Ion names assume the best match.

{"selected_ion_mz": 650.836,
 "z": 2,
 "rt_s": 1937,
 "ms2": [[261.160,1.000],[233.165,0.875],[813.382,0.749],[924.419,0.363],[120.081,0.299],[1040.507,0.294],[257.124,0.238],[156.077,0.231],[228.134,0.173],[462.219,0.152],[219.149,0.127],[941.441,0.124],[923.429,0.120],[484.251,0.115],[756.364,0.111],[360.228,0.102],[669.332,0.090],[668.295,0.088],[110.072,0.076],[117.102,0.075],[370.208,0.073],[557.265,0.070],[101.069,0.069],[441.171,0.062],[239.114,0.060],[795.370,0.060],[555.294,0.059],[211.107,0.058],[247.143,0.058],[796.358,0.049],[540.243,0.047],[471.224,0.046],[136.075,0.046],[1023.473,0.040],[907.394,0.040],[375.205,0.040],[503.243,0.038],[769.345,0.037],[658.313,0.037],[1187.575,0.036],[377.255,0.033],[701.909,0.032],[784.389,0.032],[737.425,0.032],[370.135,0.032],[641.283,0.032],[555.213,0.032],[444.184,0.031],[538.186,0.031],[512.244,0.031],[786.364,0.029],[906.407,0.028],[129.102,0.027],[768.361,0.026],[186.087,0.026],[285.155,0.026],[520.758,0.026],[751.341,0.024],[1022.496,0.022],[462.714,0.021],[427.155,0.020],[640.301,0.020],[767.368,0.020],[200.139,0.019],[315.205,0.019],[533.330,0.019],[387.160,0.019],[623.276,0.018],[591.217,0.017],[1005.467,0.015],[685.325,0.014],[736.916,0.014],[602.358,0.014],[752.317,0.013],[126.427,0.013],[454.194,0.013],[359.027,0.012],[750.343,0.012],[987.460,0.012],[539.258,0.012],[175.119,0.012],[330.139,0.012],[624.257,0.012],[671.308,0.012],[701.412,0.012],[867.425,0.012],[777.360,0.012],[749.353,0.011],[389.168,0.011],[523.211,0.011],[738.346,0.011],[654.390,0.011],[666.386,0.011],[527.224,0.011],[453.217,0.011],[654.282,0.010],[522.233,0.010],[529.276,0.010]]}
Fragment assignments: 156.08 y1 +H; 257.12 y2 +T; 370.21 y3 +I; 484.25 y4 +N; 669.33 y6 +NA; 756.36 y7 +S; 813.38 y8 +G; 941.44 y9 +Q; 471.22 y9(2+); 1040.51 y10 +V; 520.76 y10(2+); 1187.58 y11 +F; 261.16 b2 +IF; 360.23 b3 +V; 239.11 y2-H2O; 738.35 y7-H2O; 795.37 y8-H2O; 796.36 y8-NH3; 923.43 y9-H2O; 924.42 y9-NH3; 462.22 y9-H2O(2+); 462.71 y9-NH3(2+); 1022.50 y10-H2O; 512.24 y10-NH3(2+); 233.17 a2; 186.09 internal QG; 200.14 internal VQ-CO; 219.15 internal FV-CO; 228.13 internal VQ; 247.14 internal FV; 285.16 internal VQG; 330.14 internal GSNA; 375.21 internal FVQ; 387.16 internal QGSN; 110.07 imm. H; 120.08 imm. F
Putative peptide: IFVQGSNANITH
Match confidence: very strong
Calculated mass: 1299.6571 Da
Share of listed intensity explained: 78%
Cleavages seen: 10 of 11
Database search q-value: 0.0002
Protein's organism: Sordaria macrospora
Measured neutral mass: 1299.657 Da
Peptide ends: one end was not made by the enzyme

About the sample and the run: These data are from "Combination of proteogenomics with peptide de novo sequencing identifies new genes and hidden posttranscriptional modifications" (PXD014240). organism=Sordaria macrospora. The sample was digested using trypsin.